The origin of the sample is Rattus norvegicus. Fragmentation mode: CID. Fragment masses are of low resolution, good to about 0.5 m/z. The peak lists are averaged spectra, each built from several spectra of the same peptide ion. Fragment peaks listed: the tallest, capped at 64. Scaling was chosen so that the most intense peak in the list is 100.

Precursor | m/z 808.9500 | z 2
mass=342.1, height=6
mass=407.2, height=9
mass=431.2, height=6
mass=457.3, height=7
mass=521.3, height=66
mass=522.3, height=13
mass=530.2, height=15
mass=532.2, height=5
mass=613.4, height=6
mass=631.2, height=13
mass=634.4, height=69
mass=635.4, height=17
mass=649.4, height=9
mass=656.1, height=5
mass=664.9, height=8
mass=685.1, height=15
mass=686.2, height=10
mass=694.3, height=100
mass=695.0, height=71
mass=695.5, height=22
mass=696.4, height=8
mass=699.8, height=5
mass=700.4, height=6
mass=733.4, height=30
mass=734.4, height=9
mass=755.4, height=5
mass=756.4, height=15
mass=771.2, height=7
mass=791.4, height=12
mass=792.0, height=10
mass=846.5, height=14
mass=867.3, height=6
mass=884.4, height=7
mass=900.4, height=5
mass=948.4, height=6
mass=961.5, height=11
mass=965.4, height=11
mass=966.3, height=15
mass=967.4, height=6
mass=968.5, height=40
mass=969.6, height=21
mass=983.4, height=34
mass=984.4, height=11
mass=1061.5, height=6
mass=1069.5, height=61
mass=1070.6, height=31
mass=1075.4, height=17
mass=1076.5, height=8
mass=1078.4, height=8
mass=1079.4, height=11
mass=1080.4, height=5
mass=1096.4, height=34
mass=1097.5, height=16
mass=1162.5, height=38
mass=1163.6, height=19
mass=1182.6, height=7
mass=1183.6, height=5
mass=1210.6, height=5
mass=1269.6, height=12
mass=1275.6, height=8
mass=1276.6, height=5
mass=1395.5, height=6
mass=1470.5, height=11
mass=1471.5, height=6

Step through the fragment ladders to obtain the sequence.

Precursor m/z 808.9500, charge 2+, neutral mass 1615.885 Da.

y-ion ladder, read starting at the C-terminus, from H2O plus a proton (19.018):
y 407.2: +388.2 = a gap, not read here
y 521.3: +114.1 = N
y 634.4: +113.1 = L/I
y 733.4: +99.0 = V
y 846.5: +113.1 = L/I
y 961.5: +115.0 = D
y 1075.4: +113.9 = N
y 1162.5: +87.1 = S
y 1275.6: +113.1 = L/I
Subtracting the last y ion from MH+: 341.3 = a gap, not read here

The b ladder begins at 1.007 (a proton) and is read from the N-terminus:
b 342.1: +341.1 = a gap, not read here
b 656.1: +314.0 = a gap that fits K/Q + W (order open)
b 771.2: +115.1 = D
b 884.4: +113.2 = L/I
b 983.4: +99.0 = V
b 1096.4: +113.0 = L/I
b 1210.6: +114.2 = N
b 1470.5: +259.9 = a gap that fits E + M, or F + L/I, or L/I + M(+15.99), or P + Y (order open)
MH+ minus water minus the last b ion: 128.4 = K/Q

The steps fix [gap 341.1]LSNDLVLN[gap 259.9](K/Q), where a mass stands for residues that they leave open. Any L could be I.

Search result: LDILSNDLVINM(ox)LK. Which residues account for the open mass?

- LDI: calculated 341.195, observed 341.1
- M(ox)L: calculated 260.119, observed 259.9
Total: 1615.885 Da calculated, 1615.885 Da from the precursor.

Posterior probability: 99%
Assigned peaks:
695.0 y12++
634.4 y5
521.3 y4
1162.5 y10
1096.4 b10
983.4 b9
733.4 y6
1163.6 y10 isotope
1075.4 y9
635.4 y5 isotope
1097.5 b10 isotope
846.5 y7
522.3 y4 isotope
984.4 b9 isotope
965.4 b9-H2O
1470.5 b13
961.5 y8
1079.4 b10-NH3
734.4 y6 isotope
407.2 y3
1076.5 y9 isotope
1275.6 y11
1078.4 b10-H2O
884.4 b8
1182.6 a11
771.2 b7
867.3 b8-NH3
1471.5 b13 isotope
342.1 b3
656.1 b6
1276.6 y11 isotope
1210.6 b11
1080.4 b10-NH3 isotope